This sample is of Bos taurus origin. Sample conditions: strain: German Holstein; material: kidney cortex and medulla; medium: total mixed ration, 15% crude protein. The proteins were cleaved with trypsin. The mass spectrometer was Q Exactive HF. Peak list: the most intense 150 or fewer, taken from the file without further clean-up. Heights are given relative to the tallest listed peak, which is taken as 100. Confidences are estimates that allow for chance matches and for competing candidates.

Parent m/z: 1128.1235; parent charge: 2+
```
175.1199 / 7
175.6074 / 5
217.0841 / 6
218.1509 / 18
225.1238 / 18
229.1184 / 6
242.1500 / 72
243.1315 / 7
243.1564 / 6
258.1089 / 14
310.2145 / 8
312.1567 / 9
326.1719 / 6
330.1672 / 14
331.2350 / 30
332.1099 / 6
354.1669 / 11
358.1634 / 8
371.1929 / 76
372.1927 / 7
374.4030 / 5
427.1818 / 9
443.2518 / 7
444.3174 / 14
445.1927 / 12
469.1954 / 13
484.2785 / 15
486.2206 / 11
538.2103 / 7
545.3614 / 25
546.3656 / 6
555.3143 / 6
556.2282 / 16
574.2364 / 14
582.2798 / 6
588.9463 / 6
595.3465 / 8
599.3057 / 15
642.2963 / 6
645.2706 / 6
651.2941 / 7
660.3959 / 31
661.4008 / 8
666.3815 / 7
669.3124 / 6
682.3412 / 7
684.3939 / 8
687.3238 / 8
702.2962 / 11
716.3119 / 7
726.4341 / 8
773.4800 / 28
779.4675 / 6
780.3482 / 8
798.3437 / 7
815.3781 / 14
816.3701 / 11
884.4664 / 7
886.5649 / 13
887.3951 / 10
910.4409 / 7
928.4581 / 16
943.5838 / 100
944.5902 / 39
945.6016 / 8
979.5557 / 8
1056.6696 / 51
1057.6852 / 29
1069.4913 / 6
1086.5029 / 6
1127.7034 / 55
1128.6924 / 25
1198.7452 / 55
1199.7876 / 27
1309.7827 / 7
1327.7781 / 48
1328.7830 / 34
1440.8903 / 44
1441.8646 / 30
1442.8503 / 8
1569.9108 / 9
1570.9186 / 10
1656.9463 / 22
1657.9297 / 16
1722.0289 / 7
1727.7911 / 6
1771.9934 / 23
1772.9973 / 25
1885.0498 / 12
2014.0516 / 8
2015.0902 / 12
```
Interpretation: LQELDSELEAALGLLDTILAK [0.99]
Mods: none | Elemental formula: C100H171N23O35 | Mass error: +0.7 ppm | Matched intensity: 64% | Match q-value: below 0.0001 | Protein's organism: Bos taurus | Precursor neutral mass: 2254.232 Da | Residues the ladder does not order: L1-Q2, A20-K21
Peak assignments:
217.0841  internal SE
218.1509  y2
225.1238  b2-NH3
229.1184  internal LD
242.1500  b2
258.1089  internal QE
312.1567  internal SEL-H2O
330.1672  internal SEL
331.2350  y3
332.1099  internal DSE
354.1669  b3-NH3
358.1634  internal ELD
371.1929  b3
372.1927  b3 iso1
443.2518  internal LLDT
444.3174  y4
445.1927  internal ELDS
484.2785  b4
486.2206  internal QELD
545.3614  y5
546.3656  y5 iso1
582.2798  b5-NH3
599.3057  b5
660.3959  y6
661.4008  y6 iso1
669.3124  b6-NH3
773.4800  y7
798.3437  b7-NH3
815.3781  b7
886.5649  y8
928.4581  b8
943.5838  y9
944.5902  y9 iso1
945.6016  y9 iso2
1056.6696  y10
1198.7452  y12
1309.7827  y13-H2O
1327.7781  y13
1328.7830  y13 iso1
1569.9108  y15
1570.9186  y15 iso1
1656.9463  y16
1771.9934  y17
1772.9973  y17 iso1
1885.0498  y18